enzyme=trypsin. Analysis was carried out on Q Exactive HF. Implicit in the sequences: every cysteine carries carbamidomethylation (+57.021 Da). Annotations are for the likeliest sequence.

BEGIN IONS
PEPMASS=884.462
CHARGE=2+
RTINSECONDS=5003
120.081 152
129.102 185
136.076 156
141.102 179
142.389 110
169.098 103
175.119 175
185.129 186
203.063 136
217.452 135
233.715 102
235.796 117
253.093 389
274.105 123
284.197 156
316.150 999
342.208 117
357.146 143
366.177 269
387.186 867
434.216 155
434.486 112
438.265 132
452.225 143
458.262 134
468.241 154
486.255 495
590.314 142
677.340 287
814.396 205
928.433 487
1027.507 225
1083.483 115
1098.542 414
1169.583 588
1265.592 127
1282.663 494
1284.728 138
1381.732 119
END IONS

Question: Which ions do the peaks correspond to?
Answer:
mz,ion
175.119,y1+
434.216,y4+
677.340,y7+
814.396,y8+
928.433,y9+
1027.507,y10+
1098.542,y11+
1169.583,y12+
1282.663,y13+
1381.732,y14+
203.063,b2+
316.150,b3+
387.186,b4+
486.255,b5+
468.241,b5-H2O+
458.262,a5+
185.129,internal LA
284.197,internal LAV

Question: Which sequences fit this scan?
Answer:
1) SDLAVIAAVNHSGVAMGR (confidence 0.99)